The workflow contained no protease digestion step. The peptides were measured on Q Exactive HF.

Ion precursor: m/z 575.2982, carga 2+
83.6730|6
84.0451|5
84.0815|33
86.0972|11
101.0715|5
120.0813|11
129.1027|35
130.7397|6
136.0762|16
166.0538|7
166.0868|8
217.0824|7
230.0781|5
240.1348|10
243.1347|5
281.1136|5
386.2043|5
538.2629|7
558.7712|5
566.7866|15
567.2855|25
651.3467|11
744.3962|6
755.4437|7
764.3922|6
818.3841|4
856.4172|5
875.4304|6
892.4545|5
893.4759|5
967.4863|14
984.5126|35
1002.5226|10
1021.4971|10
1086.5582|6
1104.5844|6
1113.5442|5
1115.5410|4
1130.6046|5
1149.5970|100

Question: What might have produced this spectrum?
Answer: KEQKLQNDF [0.99]

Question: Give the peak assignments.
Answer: Imm-E-H2O at 84.0451, Imm-K-NH3 at 84.0815, Imm-L/I at 86.0972, Imm-Q at 101.0715, Imm-F at 120.0813, y1 at 166.0868, b2-H2O at 240.1348, y2 at 281.1136, b3 at 386.2043, prec-NH3 2+ at 566.7866, b6 at 755.4437, y6 at 764.3922, y7-NH3 at 875.4304, y7 at 892.4545, b8-NH3 at 967.4863, b8 at 984.5126, y8 at 1021.4971, prec at 1149.5970

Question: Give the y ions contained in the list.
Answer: y1, y2, y6, y7 and y8.